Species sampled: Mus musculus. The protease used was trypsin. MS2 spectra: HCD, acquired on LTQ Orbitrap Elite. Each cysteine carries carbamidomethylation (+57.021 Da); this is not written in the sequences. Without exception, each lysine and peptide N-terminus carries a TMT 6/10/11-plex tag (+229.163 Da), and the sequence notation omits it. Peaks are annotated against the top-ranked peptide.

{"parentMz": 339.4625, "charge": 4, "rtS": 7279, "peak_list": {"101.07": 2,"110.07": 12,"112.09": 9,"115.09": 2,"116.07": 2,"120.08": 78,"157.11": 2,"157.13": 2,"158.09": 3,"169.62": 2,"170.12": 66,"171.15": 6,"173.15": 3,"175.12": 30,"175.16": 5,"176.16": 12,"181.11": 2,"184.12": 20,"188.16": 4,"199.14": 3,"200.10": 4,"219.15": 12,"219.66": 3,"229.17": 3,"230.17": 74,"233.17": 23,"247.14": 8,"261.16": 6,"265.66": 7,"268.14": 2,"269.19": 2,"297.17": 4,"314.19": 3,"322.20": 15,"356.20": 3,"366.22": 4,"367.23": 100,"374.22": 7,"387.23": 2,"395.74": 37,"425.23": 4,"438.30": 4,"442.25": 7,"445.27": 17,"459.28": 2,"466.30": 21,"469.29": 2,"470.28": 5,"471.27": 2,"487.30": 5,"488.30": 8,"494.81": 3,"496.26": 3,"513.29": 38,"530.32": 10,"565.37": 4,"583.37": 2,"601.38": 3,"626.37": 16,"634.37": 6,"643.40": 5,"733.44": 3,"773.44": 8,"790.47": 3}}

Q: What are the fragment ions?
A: 175.12 -> y(1) +R, 459.28 -> y(3) +QR, 530.32 -> y(4) +A, 265.66 -> y(4)²⁺, 643.40 -> y(5) +I, 322.20 -> y(5)²⁺, 790.47 -> y(6) +F, 395.74 -> y(6)²⁺, 445.27 -> y(7)²⁺ +V, 494.81 -> y(8)²⁺ +V, 367.23 -> b(1) +H, 184.12 -> b(1)²⁺, 466.30 -> b(2) +V, 565.37 -> b(3) +V, 157.11 -> y(1)-H2O, 158.09 -> y(1)-NH3, 314.19 -> y(2)-NH3, 442.25 -> y(3)-NH3, 513.29 -> y(4)-NH3, 626.37 -> y(5)-NH3, 773.44 -> y(6)-NH3, 387.23 -> y(6)-NH3²⁺, 438.30 -> a(2), 171.15 -> VV-CO internal, 199.14 -> VV internal, 200.10 -> AQ internal, 219.15 -> VF-CO internal, 233.17 -> FI-CO internal, 247.14 -> VF internal, 261.16 -> FI internal, 356.20 -> AQR internal, 469.29 -> IAQR internal, 101.07 -> imm(Q), 110.07 -> imm(H), 112.09 -> imm(R-NH3), 120.08 -> imm(F), 230.17 -> cleaved tag

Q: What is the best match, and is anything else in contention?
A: HVVFIAQRR
Posterior probability: 99%

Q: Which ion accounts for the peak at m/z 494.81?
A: At m/z 494.81 the ion is y(8)²⁺, which denotes the last 8 residues (VVFIAQRR), charge 2+.

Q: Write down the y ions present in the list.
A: y1, y3, y4, y5, y6, y7 and y8.

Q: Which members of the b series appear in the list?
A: b1, b2 and b3.